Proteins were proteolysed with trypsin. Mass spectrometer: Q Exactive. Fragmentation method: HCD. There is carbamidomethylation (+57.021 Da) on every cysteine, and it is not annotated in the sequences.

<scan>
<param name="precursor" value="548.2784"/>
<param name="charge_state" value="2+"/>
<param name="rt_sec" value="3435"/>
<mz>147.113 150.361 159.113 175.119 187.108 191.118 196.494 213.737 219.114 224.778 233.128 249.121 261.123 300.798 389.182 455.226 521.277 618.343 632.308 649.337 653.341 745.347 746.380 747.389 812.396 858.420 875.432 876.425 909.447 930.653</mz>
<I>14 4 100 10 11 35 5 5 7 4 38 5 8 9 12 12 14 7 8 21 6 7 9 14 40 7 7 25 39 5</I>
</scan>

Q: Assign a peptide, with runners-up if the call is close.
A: SVPYQCTLK
Reliability: 0.99

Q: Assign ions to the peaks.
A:
- y1, 147.113
- y4, 521.277
- y5, 649.337
- y6, 812.396
- y7, 909.447
- y7 2+, 455.226
- b2, 187.108
- y5-NH3, 632.308
- a2, 159.113
- PY-CO internal, 233.128
- PY internal, 261.123
- PYQ internal, 389.182

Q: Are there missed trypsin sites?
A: Zero missed sites.

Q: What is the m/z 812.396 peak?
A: That's y6 at m/z 812.396, in other words the last 6 residues (YQCTLK), charge 1+.